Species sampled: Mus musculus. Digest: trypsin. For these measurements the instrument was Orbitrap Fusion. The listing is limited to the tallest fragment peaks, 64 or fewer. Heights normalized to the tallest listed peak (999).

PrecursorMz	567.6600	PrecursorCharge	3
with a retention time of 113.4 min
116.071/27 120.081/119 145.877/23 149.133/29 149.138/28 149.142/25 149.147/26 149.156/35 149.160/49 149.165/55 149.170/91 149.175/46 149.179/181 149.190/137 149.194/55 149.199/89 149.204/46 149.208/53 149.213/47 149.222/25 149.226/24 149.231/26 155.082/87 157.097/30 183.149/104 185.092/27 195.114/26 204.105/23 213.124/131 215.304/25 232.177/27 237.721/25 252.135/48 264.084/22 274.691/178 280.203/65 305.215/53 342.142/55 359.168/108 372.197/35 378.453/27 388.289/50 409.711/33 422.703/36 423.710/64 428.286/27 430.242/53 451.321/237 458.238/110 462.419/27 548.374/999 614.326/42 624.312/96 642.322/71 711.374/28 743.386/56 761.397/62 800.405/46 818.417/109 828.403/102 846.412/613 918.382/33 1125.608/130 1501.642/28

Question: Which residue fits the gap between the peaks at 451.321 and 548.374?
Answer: For a gap of 97.053, the match is proline (P), with residue mass 97.053.

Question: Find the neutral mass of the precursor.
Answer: Evaluating 3 × (m/z − 1.00728) gives 1699.958 Da.

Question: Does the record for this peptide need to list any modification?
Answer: Yes, the peptide is modified: a TMTpro tag on K13.

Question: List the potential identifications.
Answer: SRDVPSFGPPIPK[TMTpro] (confidence 99%)

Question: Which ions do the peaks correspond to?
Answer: {"immonium F": 120.081, "int. GP": 155.082, "int. PS-CO": 157.097, "int. PS": 185.092, "int. PP": 195.114, "int. GPP": 252.135, "y2++": 274.691, "whole tag": 305.215, "b3-NH3": 342.142, "b3": 359.168, "b8++": 423.710, "y5++": 428.286, "a4": 430.242, "y1": 451.321, "b4": 458.238, "y2": 548.374, "a6": 614.326, "b6-H2O": 624.312, "b6": 642.322, "a8": 818.417, "b8-H2O": 828.403, "b8": 846.412}

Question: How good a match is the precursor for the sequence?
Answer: Compared with the calculated m/z (567.6600), the error amounts to 0.0 ppm.

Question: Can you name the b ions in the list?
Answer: b3, b4, b6 and b8.

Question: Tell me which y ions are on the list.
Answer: y1, y2 and y5.

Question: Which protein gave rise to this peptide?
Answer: Signal-induced proliferation-associated 1-like protein 1 (Sipa1l1, Q8C0T5), residues 758 to 770.